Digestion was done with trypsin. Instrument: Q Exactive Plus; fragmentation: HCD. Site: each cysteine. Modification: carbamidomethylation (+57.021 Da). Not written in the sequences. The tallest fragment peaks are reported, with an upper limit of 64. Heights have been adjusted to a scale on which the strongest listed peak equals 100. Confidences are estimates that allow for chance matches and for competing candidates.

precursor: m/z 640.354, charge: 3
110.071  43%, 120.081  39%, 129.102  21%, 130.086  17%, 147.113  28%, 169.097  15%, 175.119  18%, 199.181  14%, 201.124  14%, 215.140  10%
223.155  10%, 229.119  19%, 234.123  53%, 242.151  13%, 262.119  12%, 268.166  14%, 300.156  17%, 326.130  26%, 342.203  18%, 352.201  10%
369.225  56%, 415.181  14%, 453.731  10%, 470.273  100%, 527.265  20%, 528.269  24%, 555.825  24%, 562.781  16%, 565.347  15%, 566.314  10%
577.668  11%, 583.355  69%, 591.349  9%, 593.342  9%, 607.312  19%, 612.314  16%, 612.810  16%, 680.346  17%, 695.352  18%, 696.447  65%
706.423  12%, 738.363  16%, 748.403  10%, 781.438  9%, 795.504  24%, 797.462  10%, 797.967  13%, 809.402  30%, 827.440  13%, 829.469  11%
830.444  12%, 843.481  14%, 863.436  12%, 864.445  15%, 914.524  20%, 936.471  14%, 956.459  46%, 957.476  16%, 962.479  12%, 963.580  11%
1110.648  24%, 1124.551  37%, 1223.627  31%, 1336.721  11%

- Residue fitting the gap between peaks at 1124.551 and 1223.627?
  The spacing of 99.076 matches valine (V), whose residue mass is 99.068.

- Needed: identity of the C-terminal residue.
  Arginine [R].

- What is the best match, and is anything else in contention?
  {"NFPAHIFEPAVLLTPPR": "firm, 99%"}

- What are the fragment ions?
  immonium H	110.07
immonium F	120.08
internal PA	169.10
y1	175.12
internal LT	215.14
a2	234.12
b2	262.12
internal PAV	268.17
y3-NH3	352.20
y3	369.23
y4	470.27
b9++	527.27
b10++	562.78
y5-H2O	565.35
y5	583.36
b11++	612.31
b11++ isotope	612.81
b6	680.35
internal PAHIFE	695.35
y6	696.45
y7	795.50
b7-H2O	809.40
y15++	829.47
b16-NH3++	864.45
b8	956.46
y9	963.58
b10	1124.55
b11	1223.63
b12	1336.72

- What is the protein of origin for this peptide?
  Spindle and centriole-associated protein 1 (SPICE1, Q8N0Z3), residues 524 to 540.

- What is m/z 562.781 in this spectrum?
  The ion at m/z 562.781 is b10++, corresponding to the first 10 residues (NFPAHIFEPA), charge 2+.